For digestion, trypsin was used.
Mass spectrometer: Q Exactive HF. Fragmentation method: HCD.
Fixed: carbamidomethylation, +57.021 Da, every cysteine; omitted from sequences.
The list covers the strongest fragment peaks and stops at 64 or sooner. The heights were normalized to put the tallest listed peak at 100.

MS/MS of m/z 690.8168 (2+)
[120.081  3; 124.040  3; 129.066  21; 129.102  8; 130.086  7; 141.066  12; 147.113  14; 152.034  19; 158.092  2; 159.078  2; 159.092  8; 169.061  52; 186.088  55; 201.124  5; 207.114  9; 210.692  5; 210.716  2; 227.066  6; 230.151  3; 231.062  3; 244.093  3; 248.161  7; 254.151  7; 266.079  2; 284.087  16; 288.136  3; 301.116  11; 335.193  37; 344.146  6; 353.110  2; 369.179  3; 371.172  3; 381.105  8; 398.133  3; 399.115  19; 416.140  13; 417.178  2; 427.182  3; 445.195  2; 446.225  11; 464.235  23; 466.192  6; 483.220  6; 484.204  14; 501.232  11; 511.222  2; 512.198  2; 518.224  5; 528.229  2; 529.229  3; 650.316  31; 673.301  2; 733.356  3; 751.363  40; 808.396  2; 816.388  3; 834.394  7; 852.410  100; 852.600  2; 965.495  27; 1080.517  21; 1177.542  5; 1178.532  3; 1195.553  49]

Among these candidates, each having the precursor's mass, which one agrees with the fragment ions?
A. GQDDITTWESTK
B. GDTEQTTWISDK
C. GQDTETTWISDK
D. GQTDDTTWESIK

Option A. Matched b and y ion counts: 14 for A, 1 for B, 5 for C and 3 for D.

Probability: 0.99
Peak annotations: 852.410: y7 | 186.088: b2 | 169.061: b2-NH3 | 1195.553: y10 | 751.363: y6 | 335.193: y3 | 650.316: y5 | 965.495: y8 | 464.235: y4 | 1080.517: y9 | 399.115: b4-NH3 | 284.087: b3-NH3 | 147.113: y1 | 416.140: b4 | 301.116: b3 | 446.225: y4-H2O | 501.232: a5 | 159.092: immonium W | 129.102: y1-H2O | 834.394: y7-H2O | 248.161: y2 | 130.086: y1-NH3 | 344.146: DDI internal | 1177.542: y10-H2O | 518.224: TTWE internal | 288.136: TW internal | 398.133: b4-H2O | 529.229: b5 | 230.151: y2-H2O | 733.356: y6-H2O | 231.062: DD internal | 244.093: QD internal | 1178.532: y10-NH3 | 158.092: a2 | 512.198: b5-NH3 | 445.195: DDIT internal | 417.178: TWE internal